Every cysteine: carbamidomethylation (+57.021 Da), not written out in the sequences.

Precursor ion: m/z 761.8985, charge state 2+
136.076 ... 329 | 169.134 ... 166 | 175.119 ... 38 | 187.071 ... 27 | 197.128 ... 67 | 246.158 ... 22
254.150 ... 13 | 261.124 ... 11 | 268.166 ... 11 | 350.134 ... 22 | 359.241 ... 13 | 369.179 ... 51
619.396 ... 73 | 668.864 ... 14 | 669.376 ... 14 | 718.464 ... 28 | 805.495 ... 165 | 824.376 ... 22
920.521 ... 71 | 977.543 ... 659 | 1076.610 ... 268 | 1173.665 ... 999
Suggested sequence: DAYPVGDSVFLLAR
Conf.: firm
PTMs: none | Chemical formula: C70H107N17O21 | Monoisotopic mass: 1521.7827 Da | Bonds covered: 11 of 13 | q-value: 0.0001 | Protein: 5'-3' exoribonuclease 1 (LOC113502334, A0A7E5WHN5) | Residues: 851-864 | Protein's organism: Trichoplusia ni
Explained peaks: 1173.665 y11, 977.543 y9, 136.076 Imm-Y, 1076.610 y10, 169.134 int PV-CO, 805.495 y7, 619.396 y5, 920.521 y8, 197.128 int PV, 369.179 int PVGD, 175.119 y1, 718.464 y6, 187.071 b2, 246.158 y2, 350.134 b3, 668.864 y12 2+, 359.241 y3, 254.150 int PVG, 261.124 int YP

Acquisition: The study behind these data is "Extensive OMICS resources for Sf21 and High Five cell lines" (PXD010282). Organisms in this study: Spodoptera frugiperda and Trichoplusia ni. Experimental condition: strain: High Five; material: cells; extract: tryptic peptides, high pH reversed-phase prefractionated; method: MaxQuant Andromeda peak list, HCD FTMS. Digestion of the proteins employed trypsin. These are deconvoluted peaks, so an ion of higher charge, the precursor included, can appear at its 1+ m/z.